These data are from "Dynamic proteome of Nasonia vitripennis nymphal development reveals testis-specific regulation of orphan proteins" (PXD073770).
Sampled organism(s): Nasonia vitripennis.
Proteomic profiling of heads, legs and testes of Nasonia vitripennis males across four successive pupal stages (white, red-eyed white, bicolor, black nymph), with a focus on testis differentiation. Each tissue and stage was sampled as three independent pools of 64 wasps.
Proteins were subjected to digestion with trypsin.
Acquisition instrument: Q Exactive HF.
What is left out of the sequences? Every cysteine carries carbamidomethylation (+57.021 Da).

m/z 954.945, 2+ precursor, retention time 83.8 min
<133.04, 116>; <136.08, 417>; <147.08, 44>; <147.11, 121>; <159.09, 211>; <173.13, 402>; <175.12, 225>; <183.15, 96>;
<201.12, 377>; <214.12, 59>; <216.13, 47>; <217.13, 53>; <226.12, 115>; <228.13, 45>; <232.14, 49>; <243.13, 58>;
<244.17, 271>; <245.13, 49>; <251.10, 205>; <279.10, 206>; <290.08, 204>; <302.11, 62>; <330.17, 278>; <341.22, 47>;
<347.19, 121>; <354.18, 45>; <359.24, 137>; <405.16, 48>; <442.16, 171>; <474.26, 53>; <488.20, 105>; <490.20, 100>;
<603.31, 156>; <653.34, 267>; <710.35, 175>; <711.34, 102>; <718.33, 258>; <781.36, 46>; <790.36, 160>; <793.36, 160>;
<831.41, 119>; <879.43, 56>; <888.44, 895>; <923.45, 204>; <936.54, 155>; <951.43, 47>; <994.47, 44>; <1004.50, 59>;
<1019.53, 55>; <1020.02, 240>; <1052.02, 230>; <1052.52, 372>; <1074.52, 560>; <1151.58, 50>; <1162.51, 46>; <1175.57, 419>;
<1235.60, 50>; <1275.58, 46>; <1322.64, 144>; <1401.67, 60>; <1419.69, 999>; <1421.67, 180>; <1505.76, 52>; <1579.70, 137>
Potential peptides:
1) SLECPFTWGIDEDLAR | 99%
PTMs: only the fixed ones
Explained intensity: 58%
Bonds covered: 13 of 15
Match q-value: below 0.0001
Protein's organism: Nasonia vitripennis
Precursor neutral mass: 1907.875 Da
Order not fixed by the main ion series: S1-L2, L14-A15
Peak annotations: y1 +R = 175.12, y3 +LA = 359.24, y4 +D = 474.26, y5 +E = 603.31, y6 +D = 718.33, y7 +I = 831.41, y8 +G = 888.44, y9 +W = 1074.52, y10 +T = 1175.57, y11 +F = 1322.64, y12 +P = 1419.69, y12++ = 710.35, y13 +C = 1579.70, y13++ = 790.36, b2 +SL = 201.12, b3 +E = 330.17, b4 +C = 490.20, y12-H2O = 1401.67, y13-H2O++ = 781.36, a2 = 173.13, PF-CO internal = 217.13, LE internal = 243.13, PF internal = 245.13, EC internal = 290.08, CPF internal = 405.16, imm(C(cam)) = 133.04, imm(W) = 159.09